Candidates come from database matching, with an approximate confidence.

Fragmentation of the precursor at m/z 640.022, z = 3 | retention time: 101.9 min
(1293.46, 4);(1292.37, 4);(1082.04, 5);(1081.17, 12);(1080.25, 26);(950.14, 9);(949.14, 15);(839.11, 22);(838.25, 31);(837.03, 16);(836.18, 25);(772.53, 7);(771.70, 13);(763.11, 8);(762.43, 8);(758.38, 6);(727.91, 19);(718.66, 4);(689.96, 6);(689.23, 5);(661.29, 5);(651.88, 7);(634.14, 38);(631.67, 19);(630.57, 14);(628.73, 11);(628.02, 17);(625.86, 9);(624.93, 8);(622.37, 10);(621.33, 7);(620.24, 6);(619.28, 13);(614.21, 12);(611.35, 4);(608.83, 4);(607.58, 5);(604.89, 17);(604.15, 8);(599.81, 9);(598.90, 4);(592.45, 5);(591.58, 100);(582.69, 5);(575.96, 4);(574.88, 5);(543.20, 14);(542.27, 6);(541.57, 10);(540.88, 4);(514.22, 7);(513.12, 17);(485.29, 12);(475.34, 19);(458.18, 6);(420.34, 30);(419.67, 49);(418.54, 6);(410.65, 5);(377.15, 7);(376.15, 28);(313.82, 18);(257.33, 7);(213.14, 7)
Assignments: y_1 376.15; y_2 513.12; y_3(2+) 313.82; y_5 838.25; y_5(2+) 419.67; y_6(2+) 485.29; y_7(2+) 541.57; y_8(2+) 599.81; b_5 836.18; b_6 949.14; b_6(2+) 475.34; b_7 1080.25; b_9 1292.37; b_11(2+) 771.70; prec-H2O(3+) 634.14; y_1 13C 377.15; y_2 13C 514.22; b_5 13C 837.03; b_6 13C 950.14; b_7 13C 1081.17; b_9 13C 1293.46
Potential peptides:
  (+229.16)-SLYQDLMPDLHK(+229.16) | almost certain, 99%
Mods: a TMT 6/10/11-plex tag on the N-terminus and a TMT 6/10/11-plex tag on K12 | Explained intensity: 44% | Bonds covered: 7 of 11 | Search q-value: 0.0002 | Protein: GTPase-activating Rap/Ran-GAP domain-like protein 3 (Garnl3, Q3V0G7) | Position in protein: 429-440 | Observed mass: 1917.044 Da | Order not shown by the fragments: S1-Q4, P8-D9

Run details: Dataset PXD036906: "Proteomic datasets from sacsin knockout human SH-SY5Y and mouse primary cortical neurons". Species of origin: Mus musculus. Digest: trypsin. The fragments were produced by CID. Fragment m/z values are accurate only to about 0.5.